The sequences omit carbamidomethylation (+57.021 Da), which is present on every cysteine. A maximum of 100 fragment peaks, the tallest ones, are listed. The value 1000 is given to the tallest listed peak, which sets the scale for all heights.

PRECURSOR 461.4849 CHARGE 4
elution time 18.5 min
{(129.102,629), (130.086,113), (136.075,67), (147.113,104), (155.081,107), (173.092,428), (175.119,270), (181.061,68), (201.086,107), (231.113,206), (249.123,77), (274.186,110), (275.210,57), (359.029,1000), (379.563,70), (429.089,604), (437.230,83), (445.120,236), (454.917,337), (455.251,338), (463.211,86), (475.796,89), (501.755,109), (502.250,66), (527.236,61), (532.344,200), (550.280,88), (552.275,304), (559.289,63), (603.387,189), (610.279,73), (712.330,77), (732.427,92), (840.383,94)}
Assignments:
129.102,y1-H2O+
173.092,a2+
532.344,y5+
603.387,y6+
130.086,y1-NH3+
201.086,b2+
147.113,y1+
840.383,b16-NH3++
732.427,y7+
275.210,y2+
Best candidate: AEAERPEEQAEASGLKK (confidence 0.90)
Modified residues: none | Explained intensity: 30% | Cleavages seen: 6 of 16 | Protein: A-kinase anchor protein 12 (AKAP12, Q02952) | Species: Homo sapiens | Order not fixed by the main ion series: A1-E2, A3-A10, S13-L15

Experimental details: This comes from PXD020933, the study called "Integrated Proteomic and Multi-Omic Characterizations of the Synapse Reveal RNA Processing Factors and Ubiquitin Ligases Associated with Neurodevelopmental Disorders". Species in the dataset: Homo sapiens and Mus musculus. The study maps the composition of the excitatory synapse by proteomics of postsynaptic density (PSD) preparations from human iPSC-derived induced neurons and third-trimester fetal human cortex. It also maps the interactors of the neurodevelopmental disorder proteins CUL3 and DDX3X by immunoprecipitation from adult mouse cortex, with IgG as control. Experimental condition: material: fetal cortex; time: third trimester; extract: postsynaptic density fraction. The digestion used trypsin. The spectra come from Q Exactive, and fragmentation was by HCD.